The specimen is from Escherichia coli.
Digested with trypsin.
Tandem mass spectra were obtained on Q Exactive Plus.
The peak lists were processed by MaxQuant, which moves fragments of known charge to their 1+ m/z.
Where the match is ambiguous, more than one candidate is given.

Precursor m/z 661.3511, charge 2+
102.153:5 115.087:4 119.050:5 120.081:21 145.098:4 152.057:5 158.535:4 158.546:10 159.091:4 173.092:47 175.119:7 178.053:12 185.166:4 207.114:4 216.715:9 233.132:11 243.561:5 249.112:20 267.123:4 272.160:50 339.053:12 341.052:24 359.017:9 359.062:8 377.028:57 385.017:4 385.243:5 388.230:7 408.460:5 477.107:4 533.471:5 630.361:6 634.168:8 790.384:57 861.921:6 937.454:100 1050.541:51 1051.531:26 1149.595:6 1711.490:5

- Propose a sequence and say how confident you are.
  TAVLFC[Carbamidomethyl]EIVNR
ID confidence: near certain, 99%
Lower-ranked matches: none

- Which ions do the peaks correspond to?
  Imm-F = 120.08, a2 = 145.10, b2 = 173.09, y1 = 175.12, b3 = 272.16, b4 = 385.24, y3 = 388.23, y5 = 630.36, y6 = 790.38, y7 = 937.45, y8 = 1050.54, y9 = 1149.60

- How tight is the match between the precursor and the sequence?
  The m/z calculates to 661.3503, so the error is +1.2 ppm.

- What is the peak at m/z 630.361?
  The peak at m/z 630.361 is y5: the last 5 residues (EIVNR), charge 1+.

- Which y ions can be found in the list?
  y1, y3, y5, y6, y7, y8 and y9.